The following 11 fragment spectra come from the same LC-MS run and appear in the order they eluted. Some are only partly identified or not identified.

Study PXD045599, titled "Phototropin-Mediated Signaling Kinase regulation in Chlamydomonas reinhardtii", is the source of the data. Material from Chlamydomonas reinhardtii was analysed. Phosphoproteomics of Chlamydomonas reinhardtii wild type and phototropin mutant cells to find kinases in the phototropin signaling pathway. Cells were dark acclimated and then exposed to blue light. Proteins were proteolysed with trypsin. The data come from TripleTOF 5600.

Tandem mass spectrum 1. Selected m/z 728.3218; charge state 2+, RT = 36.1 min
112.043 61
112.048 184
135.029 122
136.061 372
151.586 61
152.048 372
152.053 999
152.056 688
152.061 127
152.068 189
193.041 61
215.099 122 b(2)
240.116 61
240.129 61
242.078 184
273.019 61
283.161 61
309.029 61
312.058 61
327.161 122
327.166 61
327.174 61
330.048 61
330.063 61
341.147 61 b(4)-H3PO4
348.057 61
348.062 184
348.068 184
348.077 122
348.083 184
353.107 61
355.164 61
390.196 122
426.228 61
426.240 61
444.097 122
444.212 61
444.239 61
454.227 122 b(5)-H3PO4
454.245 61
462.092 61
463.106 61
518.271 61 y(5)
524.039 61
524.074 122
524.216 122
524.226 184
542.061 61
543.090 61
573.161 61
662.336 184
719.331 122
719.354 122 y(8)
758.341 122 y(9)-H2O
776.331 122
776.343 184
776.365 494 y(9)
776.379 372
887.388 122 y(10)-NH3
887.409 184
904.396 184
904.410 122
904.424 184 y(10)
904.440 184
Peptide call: VDS[+79.9663]GLQGGGSQGGTR
Match probability: 90%

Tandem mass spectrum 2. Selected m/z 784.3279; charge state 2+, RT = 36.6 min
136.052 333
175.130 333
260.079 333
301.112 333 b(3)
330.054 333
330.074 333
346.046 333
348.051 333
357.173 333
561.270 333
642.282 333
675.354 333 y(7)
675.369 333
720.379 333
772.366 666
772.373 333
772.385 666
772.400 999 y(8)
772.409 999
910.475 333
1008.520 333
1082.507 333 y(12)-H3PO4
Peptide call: DANSGPSS[+79.9663]PGGSAVER
Match probability: 70%
Other candidates: DANSGPS[+79.9663]SPGGSAVER (15%); DANS[+79.9663]GPSSPGGSAVER (5%)
Positional isomers that this scan does not fully resolve.

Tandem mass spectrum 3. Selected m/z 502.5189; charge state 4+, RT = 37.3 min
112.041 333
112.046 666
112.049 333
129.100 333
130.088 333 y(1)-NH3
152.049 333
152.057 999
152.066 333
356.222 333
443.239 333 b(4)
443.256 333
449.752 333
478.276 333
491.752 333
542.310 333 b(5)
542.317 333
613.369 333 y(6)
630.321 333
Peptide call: RQASVSS[+79.9663]KDGAVKPNAIAK
Match probability: 30%
Other candidates: RQASVS[+79.9663]SKDGAVKPNAIAK (20%); RQAS[+79.9663]VSSKDGAVKPNAIAK (10%)
Positional isomers that this scan does not fully resolve.

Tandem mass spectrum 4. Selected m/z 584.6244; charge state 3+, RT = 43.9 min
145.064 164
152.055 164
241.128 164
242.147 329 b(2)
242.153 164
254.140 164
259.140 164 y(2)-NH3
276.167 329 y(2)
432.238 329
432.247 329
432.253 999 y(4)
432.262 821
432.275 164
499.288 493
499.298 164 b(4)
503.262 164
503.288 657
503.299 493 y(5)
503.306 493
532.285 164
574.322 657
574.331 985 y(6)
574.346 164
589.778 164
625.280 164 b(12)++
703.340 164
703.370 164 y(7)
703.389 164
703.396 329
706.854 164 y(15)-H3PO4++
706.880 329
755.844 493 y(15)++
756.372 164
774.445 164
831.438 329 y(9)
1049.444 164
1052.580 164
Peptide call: LQTRPSAS[+79.9663]GAEAAGVTR
Match probability: 50%
Other candidates: LQTRPS[+79.9663]ASGAEAAGVTR (45%)
Positional isomers that this scan does not fully resolve.

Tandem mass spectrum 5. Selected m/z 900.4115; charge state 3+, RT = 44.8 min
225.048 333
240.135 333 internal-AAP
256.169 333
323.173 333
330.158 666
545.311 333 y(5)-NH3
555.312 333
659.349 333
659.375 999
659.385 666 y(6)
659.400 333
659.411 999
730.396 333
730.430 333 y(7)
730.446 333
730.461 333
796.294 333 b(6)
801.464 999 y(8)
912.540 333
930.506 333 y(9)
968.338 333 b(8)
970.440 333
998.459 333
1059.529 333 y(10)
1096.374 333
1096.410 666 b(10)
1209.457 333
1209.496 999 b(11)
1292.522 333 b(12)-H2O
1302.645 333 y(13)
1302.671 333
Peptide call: VRS[+79.9663]EDEGDGAITSGDAEEAAPASTKR
Match probability: 90%

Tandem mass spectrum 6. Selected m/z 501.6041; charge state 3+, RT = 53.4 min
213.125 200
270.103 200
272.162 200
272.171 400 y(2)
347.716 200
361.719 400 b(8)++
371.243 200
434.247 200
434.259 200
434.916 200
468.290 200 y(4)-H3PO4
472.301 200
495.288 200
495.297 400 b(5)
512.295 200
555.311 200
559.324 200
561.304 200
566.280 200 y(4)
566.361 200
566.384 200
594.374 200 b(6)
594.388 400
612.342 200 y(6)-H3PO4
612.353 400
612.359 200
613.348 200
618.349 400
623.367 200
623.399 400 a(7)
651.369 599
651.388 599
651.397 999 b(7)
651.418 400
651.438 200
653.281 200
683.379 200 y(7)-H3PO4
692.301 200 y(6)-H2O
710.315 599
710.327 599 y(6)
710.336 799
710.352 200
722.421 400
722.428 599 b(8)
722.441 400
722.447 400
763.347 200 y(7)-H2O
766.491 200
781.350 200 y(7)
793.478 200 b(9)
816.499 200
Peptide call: RPLAGVGAAGSLT[+79.9663]PR
Match probability: 95%

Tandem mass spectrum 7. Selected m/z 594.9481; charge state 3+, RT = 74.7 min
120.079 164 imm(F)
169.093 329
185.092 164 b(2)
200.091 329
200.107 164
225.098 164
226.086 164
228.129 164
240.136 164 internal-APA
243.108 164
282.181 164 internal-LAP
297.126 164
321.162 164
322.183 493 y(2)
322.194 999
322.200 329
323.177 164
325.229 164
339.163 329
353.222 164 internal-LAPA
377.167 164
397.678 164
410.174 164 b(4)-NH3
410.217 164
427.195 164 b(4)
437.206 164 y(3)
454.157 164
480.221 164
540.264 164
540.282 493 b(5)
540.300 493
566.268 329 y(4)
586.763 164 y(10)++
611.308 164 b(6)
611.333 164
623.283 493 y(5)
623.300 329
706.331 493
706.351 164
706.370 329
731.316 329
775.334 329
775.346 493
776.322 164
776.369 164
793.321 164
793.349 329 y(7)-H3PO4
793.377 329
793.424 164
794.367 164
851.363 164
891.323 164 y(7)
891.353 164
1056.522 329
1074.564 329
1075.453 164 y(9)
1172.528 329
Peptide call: [+42.0106]-AAQNLAPALST[+79.9663]GEDFR
Match probability: 70%
Other candidates: [+42.0106]-AAQNLAPALS[+79.9663]TGEDFR (30%)
Positional isomers that this scan does not fully resolve.

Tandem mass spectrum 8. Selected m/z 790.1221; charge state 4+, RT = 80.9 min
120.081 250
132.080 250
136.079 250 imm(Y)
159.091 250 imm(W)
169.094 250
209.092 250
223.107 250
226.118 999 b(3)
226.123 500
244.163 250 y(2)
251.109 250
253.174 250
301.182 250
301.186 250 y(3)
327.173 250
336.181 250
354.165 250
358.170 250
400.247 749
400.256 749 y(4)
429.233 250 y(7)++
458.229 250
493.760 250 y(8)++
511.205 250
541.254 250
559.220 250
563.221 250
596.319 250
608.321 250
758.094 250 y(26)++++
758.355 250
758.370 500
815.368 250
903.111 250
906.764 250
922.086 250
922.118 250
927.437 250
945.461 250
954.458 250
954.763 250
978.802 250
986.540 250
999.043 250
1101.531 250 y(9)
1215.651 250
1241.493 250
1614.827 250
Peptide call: AGPAGS[+79.9663]YSGEWDKLSVEEIDEWRDVGPK
Match probability: 30%
Other candidates: AGPAGSYS[+79.9663]GEWDKLSVEEIDEWRDVGPK (25%); AGPAGSYSGEWDKLS[+79.9663]VEEIDEWRDVGPK (15%); AGPAGSY[+79.9663]SGEWDKLSVEEIDEWRDVGPK (15%)
Positional isomers that this scan does not fully resolve.

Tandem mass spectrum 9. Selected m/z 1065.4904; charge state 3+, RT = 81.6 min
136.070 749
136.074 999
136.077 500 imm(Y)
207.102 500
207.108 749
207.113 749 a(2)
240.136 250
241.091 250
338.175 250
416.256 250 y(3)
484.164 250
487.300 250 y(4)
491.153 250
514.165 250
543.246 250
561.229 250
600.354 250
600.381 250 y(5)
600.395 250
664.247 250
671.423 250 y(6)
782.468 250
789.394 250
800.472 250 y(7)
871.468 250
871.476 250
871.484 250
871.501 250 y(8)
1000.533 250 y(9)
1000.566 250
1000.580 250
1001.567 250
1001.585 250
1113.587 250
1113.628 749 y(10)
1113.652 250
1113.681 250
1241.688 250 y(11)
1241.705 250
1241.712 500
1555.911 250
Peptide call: AYY[+79.9663]GADEEEASDEEDAKQLEAEALALQR
Match probability: 30%
Other candidates: AYYGADEEEAS[+79.9663]DEEDAKQLEAEALALQR (30%); AY[+79.9663]YGADEEEASDEEDAKQLEAEALALQR (30%)
Positional isomers that this scan does not fully resolve.

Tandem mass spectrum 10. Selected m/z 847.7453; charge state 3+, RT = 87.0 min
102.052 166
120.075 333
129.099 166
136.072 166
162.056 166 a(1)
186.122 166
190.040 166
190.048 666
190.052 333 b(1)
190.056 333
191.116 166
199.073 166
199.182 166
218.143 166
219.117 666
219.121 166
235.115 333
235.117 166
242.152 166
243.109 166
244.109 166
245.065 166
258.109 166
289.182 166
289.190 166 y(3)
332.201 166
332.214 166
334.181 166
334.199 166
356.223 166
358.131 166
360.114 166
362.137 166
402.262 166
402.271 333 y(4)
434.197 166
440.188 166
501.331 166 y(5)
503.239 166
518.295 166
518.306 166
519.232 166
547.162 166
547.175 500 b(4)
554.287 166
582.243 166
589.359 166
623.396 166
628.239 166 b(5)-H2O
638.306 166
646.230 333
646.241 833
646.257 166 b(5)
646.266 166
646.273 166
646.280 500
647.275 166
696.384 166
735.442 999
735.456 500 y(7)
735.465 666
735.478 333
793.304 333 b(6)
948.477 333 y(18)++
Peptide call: [+42.0106]-M[+15.9949]DQNVFALLGDDENADPHVLAAK
Match probability: 90%

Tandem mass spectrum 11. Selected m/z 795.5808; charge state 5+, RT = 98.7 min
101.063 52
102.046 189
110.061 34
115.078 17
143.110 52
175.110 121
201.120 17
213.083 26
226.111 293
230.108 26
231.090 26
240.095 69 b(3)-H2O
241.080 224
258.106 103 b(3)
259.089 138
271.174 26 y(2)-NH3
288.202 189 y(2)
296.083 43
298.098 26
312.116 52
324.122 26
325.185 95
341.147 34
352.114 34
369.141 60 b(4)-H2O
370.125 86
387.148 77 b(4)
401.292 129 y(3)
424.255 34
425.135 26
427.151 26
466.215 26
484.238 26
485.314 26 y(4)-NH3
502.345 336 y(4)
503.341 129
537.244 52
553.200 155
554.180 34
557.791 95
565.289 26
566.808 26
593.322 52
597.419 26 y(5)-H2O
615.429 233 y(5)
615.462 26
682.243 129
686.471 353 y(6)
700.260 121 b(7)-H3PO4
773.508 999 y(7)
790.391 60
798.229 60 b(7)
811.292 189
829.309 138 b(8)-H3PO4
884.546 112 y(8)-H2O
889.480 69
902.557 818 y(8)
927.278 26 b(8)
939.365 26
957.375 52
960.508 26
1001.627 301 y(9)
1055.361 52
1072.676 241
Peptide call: EGAES[+79.9663]DEEQEEEADPQVVAQHEAATAAAVESALTLIR
Match probability: 50%
Other candidates: EGAESDEEQEEEADPQVVAQHEAAT[+79.9663]AAAVESALTLIR (5%)
Positional isomers that this scan does not fully resolve.